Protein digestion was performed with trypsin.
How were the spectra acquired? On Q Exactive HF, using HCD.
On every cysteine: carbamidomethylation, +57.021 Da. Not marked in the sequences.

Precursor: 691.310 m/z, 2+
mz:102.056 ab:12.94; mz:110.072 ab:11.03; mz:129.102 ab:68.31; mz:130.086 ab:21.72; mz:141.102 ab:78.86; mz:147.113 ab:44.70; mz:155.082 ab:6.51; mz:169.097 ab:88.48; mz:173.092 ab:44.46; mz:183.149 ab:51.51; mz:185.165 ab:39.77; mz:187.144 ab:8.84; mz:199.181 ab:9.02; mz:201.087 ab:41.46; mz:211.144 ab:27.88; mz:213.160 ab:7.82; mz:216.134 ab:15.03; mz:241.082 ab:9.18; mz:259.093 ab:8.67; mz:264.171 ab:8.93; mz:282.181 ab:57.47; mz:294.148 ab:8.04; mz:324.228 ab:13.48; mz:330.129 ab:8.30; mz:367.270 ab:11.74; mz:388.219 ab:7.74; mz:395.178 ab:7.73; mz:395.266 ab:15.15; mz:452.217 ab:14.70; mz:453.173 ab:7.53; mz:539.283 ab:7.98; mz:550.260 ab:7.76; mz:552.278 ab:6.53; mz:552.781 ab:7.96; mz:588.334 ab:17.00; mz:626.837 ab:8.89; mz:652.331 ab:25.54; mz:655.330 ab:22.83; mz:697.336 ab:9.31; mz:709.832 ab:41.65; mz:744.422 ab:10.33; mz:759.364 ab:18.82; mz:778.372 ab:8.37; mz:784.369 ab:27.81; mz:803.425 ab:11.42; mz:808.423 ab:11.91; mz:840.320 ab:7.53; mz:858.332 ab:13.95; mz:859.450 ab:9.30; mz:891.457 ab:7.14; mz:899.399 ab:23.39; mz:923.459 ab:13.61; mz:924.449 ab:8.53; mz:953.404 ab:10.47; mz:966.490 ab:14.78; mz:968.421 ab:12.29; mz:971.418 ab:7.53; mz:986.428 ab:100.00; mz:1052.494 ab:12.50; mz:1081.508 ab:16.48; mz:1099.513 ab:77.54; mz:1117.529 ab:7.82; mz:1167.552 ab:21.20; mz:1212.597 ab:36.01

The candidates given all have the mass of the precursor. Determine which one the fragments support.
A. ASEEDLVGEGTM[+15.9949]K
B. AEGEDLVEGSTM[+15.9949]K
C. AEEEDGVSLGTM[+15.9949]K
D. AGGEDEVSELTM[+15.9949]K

AEEEDGVSLGTM[+15.9949]K, choice C. The b and y ions that match come to 3 for A, 3 for B, 9 for C and 2 for D.

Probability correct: 99%
Peaks accounted for:
Imm-E	102.056
y1-H2O	129.102
y1-NH3	130.086
y1	147.113
a2	173.092
b2	201.087
y2	294.148
b3	330.129
y4-CH4SO	388.219
y4	452.217
y6-CH4SO	588.334
y6	652.331
y8-CH4SO	744.422
y8	808.423
y9-CH4SO	859.450
y9	923.459
y10	1052.494